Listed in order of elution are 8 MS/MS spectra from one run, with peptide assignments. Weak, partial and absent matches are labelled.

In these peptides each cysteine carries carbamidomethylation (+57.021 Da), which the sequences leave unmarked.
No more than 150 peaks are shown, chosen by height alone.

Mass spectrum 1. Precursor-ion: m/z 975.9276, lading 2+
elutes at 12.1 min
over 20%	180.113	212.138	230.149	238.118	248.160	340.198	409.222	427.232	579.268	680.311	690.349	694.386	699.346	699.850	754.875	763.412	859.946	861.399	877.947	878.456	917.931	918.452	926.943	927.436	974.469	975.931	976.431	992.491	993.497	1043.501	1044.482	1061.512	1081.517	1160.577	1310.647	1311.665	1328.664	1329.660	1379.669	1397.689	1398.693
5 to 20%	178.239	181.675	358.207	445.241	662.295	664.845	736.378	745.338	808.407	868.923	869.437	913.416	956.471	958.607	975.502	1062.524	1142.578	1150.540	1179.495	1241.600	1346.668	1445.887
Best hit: AGTKS[Phospho]PAVS[Phospho]PSKTSEDTK
Confidence: high
Competing matches: AGT[Phospho]KSPAVS[Phospho]PSKTSEDTK (very low)
Localization is not certain.
Fragment annotation (best match): 248.16: y2 | 579.27: y5 | 680.31: y6 | 808.41: y7 | 992.49: y9 | 358.21: b4 | 230.15: y2-H2O | 662.30: y6-H2O | 1061.51: y10-H3PO4 | 1160.58: y11-H3PO4 | 1328.66: y13-H3PO4 | 664.85: y13-H3PO4 2+ | 340.20: b4-H2O | 427.23: b5-H3PO4 | 694.39: b8-H3PO4 | 926.94: prec-H3PO4 2+ | 975.93: prec 2+ | 976.43: prec 2+ M+1 | 993.50: y9 M+1 | 1062.52: y10-H3PO4 M+1 | 1329.66: y13-H3PO4 M+1

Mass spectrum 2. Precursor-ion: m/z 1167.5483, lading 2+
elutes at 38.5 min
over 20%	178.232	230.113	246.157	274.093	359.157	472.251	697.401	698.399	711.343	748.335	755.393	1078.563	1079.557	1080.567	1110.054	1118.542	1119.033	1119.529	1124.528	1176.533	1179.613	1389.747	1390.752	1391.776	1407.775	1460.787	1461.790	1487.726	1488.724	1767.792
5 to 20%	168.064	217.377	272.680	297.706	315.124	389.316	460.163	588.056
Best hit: TQESCGIAPLTPSQS[Phospho]PKPEAR
Confidence: moderate
Competing matches: TQESCGIAPLTPS[Phospho]QSPKPEAR (very low)
Localization is not certain.
Fragment annotation (best match): 246.16: y2 | 472.25: y4 | 697.40: y6 | 1176.53: y10 | 1487.73: y13 | 230.11: b2 | 359.16: b3 | 1078.56: y10-H3PO4 | 1179.61: y11-H3PO4 | 1389.75: y13-H3PO4 | 1460.79: y14-H3PO4 | 1118.54: prec-H3PO4 2+ | 698.40: y6 M+1 | 1079.56: y10-H3PO4 M+1 | 1080.57: y10-H3PO4 M+2 | 1390.75: y13-H3PO4 M+1 | 1461.79: y14-H3PO4 M+1 | 1488.72: y13 M+1

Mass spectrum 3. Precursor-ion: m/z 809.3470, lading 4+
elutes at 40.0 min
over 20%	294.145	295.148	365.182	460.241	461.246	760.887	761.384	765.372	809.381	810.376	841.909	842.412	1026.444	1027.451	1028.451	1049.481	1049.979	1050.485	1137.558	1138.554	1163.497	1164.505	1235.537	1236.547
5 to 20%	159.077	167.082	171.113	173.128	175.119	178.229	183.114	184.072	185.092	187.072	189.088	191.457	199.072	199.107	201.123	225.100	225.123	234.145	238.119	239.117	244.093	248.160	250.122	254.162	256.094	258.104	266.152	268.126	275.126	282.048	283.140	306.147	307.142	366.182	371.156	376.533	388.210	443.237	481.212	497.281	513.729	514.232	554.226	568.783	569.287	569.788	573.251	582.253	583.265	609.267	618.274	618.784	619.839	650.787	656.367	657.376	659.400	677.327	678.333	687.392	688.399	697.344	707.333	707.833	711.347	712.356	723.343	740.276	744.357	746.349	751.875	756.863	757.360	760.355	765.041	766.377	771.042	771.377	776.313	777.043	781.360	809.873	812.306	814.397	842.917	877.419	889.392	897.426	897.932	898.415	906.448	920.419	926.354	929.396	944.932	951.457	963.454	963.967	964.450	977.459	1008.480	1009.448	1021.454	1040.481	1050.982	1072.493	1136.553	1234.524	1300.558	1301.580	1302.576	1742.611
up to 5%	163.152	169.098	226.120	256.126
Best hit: GGS[Phospho]PTGDGEEGLGDDQGLVIHHPAEEQCHR
Confidence: high
Competing matches: -
Fragment annotation: 175.12: y1 | 929.40: y7 | 1026.44: y8 | 513.73: y8 2+ | 1163.50: y9 | 582.25: y9 2+ | 1300.56: y10 | 650.79: y10 2+ | 707.33: y11 2+ | 756.86: y12 2+ | 841.91: y14 2+ | 963.45: y16 2+ | 1049.48: y18 2+ | 282.05: b3 | 573.25: y9-H2O 2+ | 897.43: y15-NH3 2+ | 1040.48: y18-H2O 2+ | 184.07: b3-H3PO4 | 554.23: b7-H3PO4 | 740.28: b9-H3PO4 | 926.35: b11-H3PO4 | 371.16: int. PTGD | 388.21: int. IHH | 514.23: y8 2+ M+1 | 707.83: y11 2+ M+1 | 757.36: y12 2+ M+1 | 842.41: y14 2+ M+1 | 842.92: y14 2+ M+2 | 897.93: y15-NH3 2+ M+1 | 1027.45: y8 M+1 | 1028.45: y8 M+2 | 1049.98: y18 2+ M+1 | 1050.49: y18 2+ M+2 | 1050.98: y18 2+ M+3 | 1164.51: y9 M+1

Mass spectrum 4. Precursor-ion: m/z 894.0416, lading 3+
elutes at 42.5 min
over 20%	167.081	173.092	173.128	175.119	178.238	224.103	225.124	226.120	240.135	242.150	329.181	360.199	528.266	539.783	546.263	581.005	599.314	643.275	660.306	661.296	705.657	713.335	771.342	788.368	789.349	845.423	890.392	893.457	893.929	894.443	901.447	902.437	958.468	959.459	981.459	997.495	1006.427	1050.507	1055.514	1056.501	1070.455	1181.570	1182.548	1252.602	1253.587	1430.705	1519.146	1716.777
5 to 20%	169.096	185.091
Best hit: LQSTEFS[Phospho]PSGSEAGS[Phospho]PGLQNGEGQR
Confidence: moderate
Competing matches: LQSTEFSPS[Phospho]GSEAGS[Phospho]PGLQNGEGQR (very low); LQSTEFSPSGS[Phospho]EAGS[Phospho]PGLQNGEGQR (very low); LQST[Phospho]EFSPSGSEAGS[Phospho]PGLQNGEGQR (very low)
Localization is not certain.
Fragment annotation (best match): 175.12: y1 | 360.20: y3 | 546.26: y5 | 660.31: y6 | 788.37: y7 | 901.45: y8 | 958.47: y9 | 1055.51: y10 | 528.27: y10 2+ | 242.15: b2 | 329.18: b3 | 643.28: y6-NH3 | 771.34: y7-NH3 | 1181.57: y12-H3PO4 | 1252.60: y13-H3PO4 | 225.12: b2-NH3 | 167.08: int. PS-H2O | 185.09: int. PS

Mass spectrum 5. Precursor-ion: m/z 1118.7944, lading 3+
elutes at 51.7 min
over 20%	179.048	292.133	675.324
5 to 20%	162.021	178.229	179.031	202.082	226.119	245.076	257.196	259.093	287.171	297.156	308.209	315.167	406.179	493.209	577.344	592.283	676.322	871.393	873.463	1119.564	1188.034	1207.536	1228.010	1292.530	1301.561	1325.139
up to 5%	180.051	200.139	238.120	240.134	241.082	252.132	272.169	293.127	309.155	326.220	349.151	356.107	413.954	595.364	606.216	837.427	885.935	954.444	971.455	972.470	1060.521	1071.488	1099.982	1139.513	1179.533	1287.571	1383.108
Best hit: KKS[Phospho]PAT[Phospho]PQAKPDGAAGMAAEEEEDEYSGGLC
Confidence: high
Competing matches: -
Fragment annotation: 179.05: y1 | 292.13: y2 | 349.15: y3 | 406.18: y4 | 493.21: y5 | 257.20: b2 | 592.28: b5 | 1228.01: b23 2+ | 326.22: b3-H3PO4 | 675.32: b6-H3PO4 | 971.46: b9-H3PO4 | 1179.53: b10-H2O | 200.14: int. AK | 202.08: int. SGG | 226.12: int. PQ | 241.08: int. EE-H2O | 245.08: int. ED | 259.09: int. EE | 297.16: int. PQA | 315.17: int. SGGL | 180.05: y1 M+1 | 676.32: b6-H3PO4 M+1

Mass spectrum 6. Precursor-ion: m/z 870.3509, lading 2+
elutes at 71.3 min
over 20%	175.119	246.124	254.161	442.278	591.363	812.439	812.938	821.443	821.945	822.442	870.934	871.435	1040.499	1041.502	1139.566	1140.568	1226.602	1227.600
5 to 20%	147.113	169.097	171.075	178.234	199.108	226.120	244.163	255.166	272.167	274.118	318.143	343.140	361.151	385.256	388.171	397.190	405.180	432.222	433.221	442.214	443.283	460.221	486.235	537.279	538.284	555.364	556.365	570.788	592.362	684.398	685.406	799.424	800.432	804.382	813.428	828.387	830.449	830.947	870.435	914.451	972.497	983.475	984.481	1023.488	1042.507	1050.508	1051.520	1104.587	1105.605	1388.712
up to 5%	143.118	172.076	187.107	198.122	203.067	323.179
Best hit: TS[Phospho]FSVGS[Phospho]DDELGPIR
Confidence: moderate
Competing matches: T[Phospho]SFSVGS[Phospho]DDELGPIR (very low)
Localization is not certain.
Fragment annotation (best match): 175.12: y1 | 385.26: y3 | 442.28: y4 | 555.36: y5 | 684.40: y6 | 799.42: y7 | 914.45: y8 | 983.48: y9-H3PO4 | 1040.50: y10-H3PO4 | 1139.57: y11-H3PO4 | 1226.60: y12-H3PO4 | 171.08: b2-H3PO4 | 318.14: b3-H3PO4 | 405.18: b4-H3PO4 | 443.28: y4 M+1 | 556.37: y5 M+1 | 685.41: y6 M+1 | 800.43: y7 M+1 | 984.48: y9-H3PO4 M+1 | 1041.50: y10-H3PO4 M+1 | 1042.51: y10-H3PO4 M+2 | 1140.57: y11-H3PO4 M+1 | 1227.60: y12-H3PO4 M+1

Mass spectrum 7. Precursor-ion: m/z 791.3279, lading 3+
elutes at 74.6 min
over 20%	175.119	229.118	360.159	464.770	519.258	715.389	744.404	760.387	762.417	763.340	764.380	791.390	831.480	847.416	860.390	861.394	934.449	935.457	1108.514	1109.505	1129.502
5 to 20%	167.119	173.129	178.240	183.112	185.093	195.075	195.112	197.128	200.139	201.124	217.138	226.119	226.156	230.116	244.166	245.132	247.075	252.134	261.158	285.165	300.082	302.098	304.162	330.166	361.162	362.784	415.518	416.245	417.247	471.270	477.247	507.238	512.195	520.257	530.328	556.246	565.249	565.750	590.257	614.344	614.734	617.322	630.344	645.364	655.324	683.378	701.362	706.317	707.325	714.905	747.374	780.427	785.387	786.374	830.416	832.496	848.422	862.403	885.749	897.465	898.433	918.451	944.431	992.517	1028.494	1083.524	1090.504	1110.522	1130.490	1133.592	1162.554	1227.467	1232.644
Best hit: RQLS[Phospho]FSEDS[Phospho]DLSSDDILER
Confidence: high
Competing matches: RQLSFS[Phospho]EDS[Phospho]DLSSDDILER (very low)
Localization is not certain.
Fragment annotation (best match): 175.12: y1 | 304.16: y2 | 417.25: y3 | 530.33: y4 | 645.36: y5 | 760.39: y6 | 847.42: y7 | 934.45: y8 | 1162.55: y10 | 285.17: b2 | 565.25: b4 | 614.34: b5-H3PO4 | 701.36: b6-H3PO4 | 830.42: b7-H3PO4 | 1227.47: b10-H3PO4 | 848.42: y7 M+1 | 935.46: y8 M+1

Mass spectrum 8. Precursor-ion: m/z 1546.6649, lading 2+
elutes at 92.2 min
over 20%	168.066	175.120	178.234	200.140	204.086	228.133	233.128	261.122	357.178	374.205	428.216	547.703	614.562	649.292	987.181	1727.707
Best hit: NLEAPYIPDVSSPSDTS[Phospho]NFDVDDDMLR
Confidence: very low
Competing matches: NLEAPYIPDVSS[Phospho]PSDTSNFDVDDDMLR (very low); NLEAPYIPDVSSPSDT[Phospho]SNFDVDDDMLR (very low); NLEAPYIPDVSSPS[Phospho]DTSNFDVDDDMLR (very low)
Localization is not certain.
Fragment annotation (best match): 175.12: y1 | 649.29: y5 | 228.13: b2 | 357.18: b3 | 428.22: b4 | 200.14: a2

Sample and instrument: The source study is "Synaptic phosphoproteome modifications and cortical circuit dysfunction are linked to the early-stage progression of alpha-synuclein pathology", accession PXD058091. Biological source: Mus musculus. Cortex homogenized in ammonium bicarbonate with inhibitors, acetone precipitated, reduced/alkylated (iodoethanol), barocycler trypsin digestion, C18 desalting, PolyMAC phosphopeptide enrichment; nanoLC C18 160-min gradient, Orbitrap Fusion Lumos DDA HCD. Conditions of this sample: strain: C57; material: sensorimotor cortex homogenate; treatment: monomeric alpha-synuclein (control); time: 3 months post-injection; extract: phosphopeptide enrichment (PolyMAC). The enzyme used for digestion was trypsin. The instrument was Orbitrap Fusion Lumos, and the fragmentation method was HCD.